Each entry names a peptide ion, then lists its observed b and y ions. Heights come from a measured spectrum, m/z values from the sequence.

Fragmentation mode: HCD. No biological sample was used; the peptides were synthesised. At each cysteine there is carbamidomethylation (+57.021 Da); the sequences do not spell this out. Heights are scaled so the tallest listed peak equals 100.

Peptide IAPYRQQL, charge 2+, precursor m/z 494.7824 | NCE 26
132.102(1) [y1]
185.128(14) [b2]
402.722(100) [y6^2]
429.235(1) [b7^2]
438.240(13) [y7^2]
544.320(2) [y4]
707.383(6) [y5]
804.436(46) [y6]
857.463(1) [b7]
875.473(4) [y7]

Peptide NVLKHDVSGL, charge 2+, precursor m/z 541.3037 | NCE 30
132.102(32) [y1]
189.123(40) [y2]
214.119(83) [b2]
276.155(42) [y3]
327.203(15) [b3]
354.195(23) [b6^2]
375.224(5) [y4]
403.730(21) [b7^2]
434.748(32) [y8^2]
447.246(23) [b8^2]
475.756(18) [b9^2]
484.282(20) [y9^2]
490.251(9) [y5]
627.310(21) [y6]
707.383(26) [b6]
755.405(35) [y7]
806.452(49) [b7]
868.489(100) [y8]
893.484(12) [b8]
950.505(8) [b9]

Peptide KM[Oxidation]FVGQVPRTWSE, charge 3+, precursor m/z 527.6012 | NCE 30
148.060(36) [y1]
235.092(17) [y2]
276.138(2) [b2]
290.152(1) [b5^2]
354.181(9) [b6^2]
388.190(13) [y6^2]
423.206(3) [b3]
522.274(12) [b4]
530.292(2) [b9^2]
579.296(10) [b5]
580.816(4) [b10^2]
653.333(3) [y11^2]
673.856(13) [b11^2]
678.321(2) [y5]
707.354(51) [b6]
717.372(20) [b12^2]
775.373(100) [y6]
806.423(6) [b7]
874.442(5) [y7]
1158.590(1) [y10]

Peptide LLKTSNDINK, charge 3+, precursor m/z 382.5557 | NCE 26
147.113(13) [y1]
227.175(10) [b2]
245.137(2) [y4^2]
261.156(35) [y2]
374.240(24) [y3]
386.714(3) [b7^2]
456.318(2) [b4]
460.246(95) [y8^2]
489.267(22) [y4]
516.788(71) [y9^2]
543.350(3) [b5]
603.310(7) [y5]
657.393(1) [b6]
690.342(23) [y6]
772.420(11) [b7]
791.389(100) [y7]
919.484(4) [y8]

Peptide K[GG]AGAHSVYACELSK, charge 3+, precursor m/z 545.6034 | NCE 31
147.113(12) [y1]
234.145(21) [y2]
290.154(24) [b5^2]
314.182(5) [b2]
318.655(2) [y5^2]
333.670(38) [b6^2]
347.229(12) [y3]
383.204(14) [b7^2]
435.705(9) [y7^2]
442.241(6) [b4]
464.735(5) [b8^2]
476.271(6) [y4]
485.239(2) [y8^2]
500.254(5) [b9^2]
579.300(11) [b5]
580.269(6) [b10^2]
597.285(12) [y10^2]
632.803(2) [y11^2]
636.302(26) [y5]
644.791(8) [b11^2]
661.314(42) [y12^2]
666.332(8) [b6]
696.832(45) [y13^2]
701.333(2) [b12^2]
707.339(51) [y6]
765.400(7) [b7]
870.403(100) [y7]
928.464(3) [b8]
969.471(21) [y8]
999.501(2) [b9]
1056.503(22) [y9]
1193.562(2) [y10]
1288.574(2) [b11]

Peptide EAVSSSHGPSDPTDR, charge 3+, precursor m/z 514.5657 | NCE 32
175.119(18) [y1]
201.087(15) [b2]
244.627(13) [y4^2]
290.146(2) [y2]
300.155(1) [b3]
302.140(2) [y5^2]
391.194(5) [y3]
394.183(1) [y7^2]
422.693(1) [y8^2]
488.246(97) [y4]
491.223(32) [y9^2]
534.739(14) [y10^2]
578.255(25) [y11^2]
603.273(4) [y5]
621.771(100) [y12^2]
626.776(2) [b13^2]
671.305(24) [y13^2]
690.305(4) [y6]
706.824(4) [y14^2]
787.358(26) [y7]
844.380(48) [y8]
981.438(3) [y9]